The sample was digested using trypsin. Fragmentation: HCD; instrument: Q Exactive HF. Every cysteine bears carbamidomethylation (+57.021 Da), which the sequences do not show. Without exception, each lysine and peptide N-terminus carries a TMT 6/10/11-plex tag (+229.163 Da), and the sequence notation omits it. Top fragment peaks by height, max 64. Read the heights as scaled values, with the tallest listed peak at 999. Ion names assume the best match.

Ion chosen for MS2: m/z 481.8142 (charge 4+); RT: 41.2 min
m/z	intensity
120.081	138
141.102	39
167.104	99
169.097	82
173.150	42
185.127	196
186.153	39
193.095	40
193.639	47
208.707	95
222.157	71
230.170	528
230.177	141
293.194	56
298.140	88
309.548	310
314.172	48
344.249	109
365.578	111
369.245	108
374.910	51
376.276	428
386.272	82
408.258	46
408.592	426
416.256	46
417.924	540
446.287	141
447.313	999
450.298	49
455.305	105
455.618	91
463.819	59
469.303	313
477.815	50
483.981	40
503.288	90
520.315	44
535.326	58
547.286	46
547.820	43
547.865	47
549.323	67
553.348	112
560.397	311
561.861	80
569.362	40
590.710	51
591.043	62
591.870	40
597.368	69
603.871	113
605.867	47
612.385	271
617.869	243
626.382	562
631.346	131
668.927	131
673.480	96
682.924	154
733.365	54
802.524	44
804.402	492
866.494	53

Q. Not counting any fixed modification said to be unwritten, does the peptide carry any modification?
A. No reportable modification.

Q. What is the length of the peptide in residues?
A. The peptide is 11 residues long.

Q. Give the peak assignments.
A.
  376.28 y1 +K
  447.31 y2 +A
  560.40 y3 +I
  673.48 y4 +L
  802.52 y5 +E
  386.27 b1 +R
  193.64 b1++
  597.37 b3 +PN
  477.82 b4++ +K
  561.86 b6++ +PA
  374.91 b6+++
  626.38 b7++ +E
  417.92 b7+++
  682.92 b8++ +L
  455.62 b8+++
  469.30 b4-NH3++
  553.35 b6-NH3++
  617.87 b7-NH3++
  141.10 int(PA-CO)
  169.10 int(PA)
  185.13 int(IA)
  298.14 int(PAE)
  314.17 int(AEL)
  569.36 int(PNK)
  866.49 int(PNKPAE)
  230.17 cleaved tag

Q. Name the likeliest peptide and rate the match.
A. RPNKPAELIAK [99%]

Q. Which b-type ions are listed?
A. b1, b3, b4, b6, b7 and b8.

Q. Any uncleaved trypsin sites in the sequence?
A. No site was missed.

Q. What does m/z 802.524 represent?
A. m/z 802.524 is assigned as y5, that is, the last 5 residues (ELIAK), charge 1+.

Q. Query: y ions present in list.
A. y1, y2, y3, y4 and y5.